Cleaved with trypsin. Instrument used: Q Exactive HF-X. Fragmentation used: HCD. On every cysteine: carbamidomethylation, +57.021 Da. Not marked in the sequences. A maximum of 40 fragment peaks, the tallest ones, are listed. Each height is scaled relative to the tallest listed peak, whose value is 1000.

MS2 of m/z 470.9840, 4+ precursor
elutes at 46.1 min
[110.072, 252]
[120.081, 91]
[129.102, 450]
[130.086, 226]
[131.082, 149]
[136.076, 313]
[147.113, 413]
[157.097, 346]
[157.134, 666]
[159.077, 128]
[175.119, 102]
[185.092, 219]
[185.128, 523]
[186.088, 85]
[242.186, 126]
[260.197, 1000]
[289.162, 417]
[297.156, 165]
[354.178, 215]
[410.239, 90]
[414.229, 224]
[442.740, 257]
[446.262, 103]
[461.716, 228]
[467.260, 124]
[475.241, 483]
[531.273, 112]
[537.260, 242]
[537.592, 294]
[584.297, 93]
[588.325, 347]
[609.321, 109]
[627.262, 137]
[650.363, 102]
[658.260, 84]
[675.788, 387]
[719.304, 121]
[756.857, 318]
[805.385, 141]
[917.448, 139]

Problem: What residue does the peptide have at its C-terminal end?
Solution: Residue: lysine (K).

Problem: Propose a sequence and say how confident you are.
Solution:
#1 LASPSEEHLGNHYADLK (very high)

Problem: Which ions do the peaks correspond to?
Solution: y2 = 260.20 | a2 = 157.13 | b2 = 185.13 | y1-18 = 129.10 | y1 = 147.11 | int. SP-28 = 157.10 | y13(2+) = 756.86 | Y immonium = 136.08 | y14(3+) 13C = 537.59 | H immonium = 110.07 | y14(3+) = 537.26 | y1-17 = 130.09 | int. SP = 185.09 | int. AS-28 = 131.08 | y14(2+) = 805.39 | y8 = 917.45 | int. AS = 159.08 | y2-18 = 242.19 | y5 = 609.32 | y4 = 446.26 | y10(2+) = 584.30

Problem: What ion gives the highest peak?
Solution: m/z 260.197 represents y2, namely the last 2 residues (LK), charge 1+.

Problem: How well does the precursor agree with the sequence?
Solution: The computed m/z is 470.9839; the error is therefore +0.2 ppm.

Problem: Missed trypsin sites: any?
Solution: No missed cleavages.

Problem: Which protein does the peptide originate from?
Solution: Nucleoside diphosphate kinase (A0A0F7SRV1), residues 40 to 56.